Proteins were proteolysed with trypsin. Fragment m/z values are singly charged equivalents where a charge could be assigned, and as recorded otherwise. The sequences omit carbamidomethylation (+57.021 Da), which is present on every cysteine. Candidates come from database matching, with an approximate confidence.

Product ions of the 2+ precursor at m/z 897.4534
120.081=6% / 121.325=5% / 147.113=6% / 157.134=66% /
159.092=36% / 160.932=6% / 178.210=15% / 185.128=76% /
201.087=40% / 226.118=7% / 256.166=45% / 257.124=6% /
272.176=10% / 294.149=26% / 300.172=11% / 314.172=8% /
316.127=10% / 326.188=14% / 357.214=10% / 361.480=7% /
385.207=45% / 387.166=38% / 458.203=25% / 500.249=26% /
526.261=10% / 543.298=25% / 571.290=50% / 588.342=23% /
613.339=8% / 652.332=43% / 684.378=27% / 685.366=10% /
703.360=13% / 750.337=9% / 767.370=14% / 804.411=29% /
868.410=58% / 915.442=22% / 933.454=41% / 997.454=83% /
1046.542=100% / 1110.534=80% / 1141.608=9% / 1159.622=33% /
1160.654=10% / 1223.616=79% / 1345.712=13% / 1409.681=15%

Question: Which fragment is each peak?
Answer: {"y1": 147.113, "y2": 294.149, "y6": 652.332, "y7": 767.370, "y8": 868.410, "y9": 997.454, "y10": 1110.534, "y11": 1223.616, "y12": 1409.681, "b2": 185.128, "b3": 256.166, "b4": 385.207, "b5": 571.290, "b6": 684.378, "y7-CH4SO": 703.360, "y7-NH3": 750.337, "y8-CH4SO": 804.411, "y9-CH4SO": 933.454, "y10-CH4SO": 1046.542, "y11-CH4SO": 1159.622, "a2": 157.134, "a4": 357.214, "AE internal": 201.087, "WL-CO internal": 272.176, "WL internal": 300.172, "IAE internal": 314.172, "EW internal": 316.127, "AEW internal": 387.166, "IAEW internal": 500.249, "immonium W": 159.092}

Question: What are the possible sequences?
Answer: AIAEWLLETDGTSLM(ox)K, probability 0.99

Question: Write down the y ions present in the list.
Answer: y1, y2, y6, y7, y8, y9, y10, y11 and y12.

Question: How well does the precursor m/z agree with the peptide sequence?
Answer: A theoretical m/z of 897.4531 puts the error at +0.3 ppm.

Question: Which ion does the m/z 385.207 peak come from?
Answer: It is b4 at m/z 385.207: the first 4 residues (AIAE), charge 1+.

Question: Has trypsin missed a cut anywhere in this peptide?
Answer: None were missed.